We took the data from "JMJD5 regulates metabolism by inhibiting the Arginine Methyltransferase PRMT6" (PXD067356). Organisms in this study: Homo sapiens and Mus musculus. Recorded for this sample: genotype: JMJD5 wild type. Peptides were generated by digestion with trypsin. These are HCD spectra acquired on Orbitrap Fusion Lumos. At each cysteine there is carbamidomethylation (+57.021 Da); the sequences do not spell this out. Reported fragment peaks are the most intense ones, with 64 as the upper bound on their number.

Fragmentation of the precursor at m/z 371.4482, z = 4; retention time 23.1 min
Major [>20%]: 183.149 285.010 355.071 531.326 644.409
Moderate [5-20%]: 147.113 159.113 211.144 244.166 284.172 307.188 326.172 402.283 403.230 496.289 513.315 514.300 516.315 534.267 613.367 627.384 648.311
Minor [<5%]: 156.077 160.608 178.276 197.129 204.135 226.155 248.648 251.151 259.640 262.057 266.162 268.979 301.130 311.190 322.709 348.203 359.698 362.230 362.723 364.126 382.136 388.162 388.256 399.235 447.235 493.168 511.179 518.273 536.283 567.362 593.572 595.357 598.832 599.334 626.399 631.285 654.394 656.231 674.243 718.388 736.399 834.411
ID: PLHSTLSVNSYHK [firm, 99%]
Chemical formula: C66H103N19O20 | Error: +0.7 ppm | Intensity explained: 23% | Bonds covered: 10 of 12 | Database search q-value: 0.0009
Annotated peaks:
147.11: y1
284.17: y2
447.24: y3
534.27: y4
648.31: y5
834.41: y7
211.14: b2
348.20: b3
536.28: b5
736.40: b7
266.16: y2-H2O
631.29: y5-NH3
518.27: b5-H2O
259.64: b5-H2O^2
718.39: b7-H2O
359.70: b7-H2O^2
183.15: a2
388.16: int(SYH)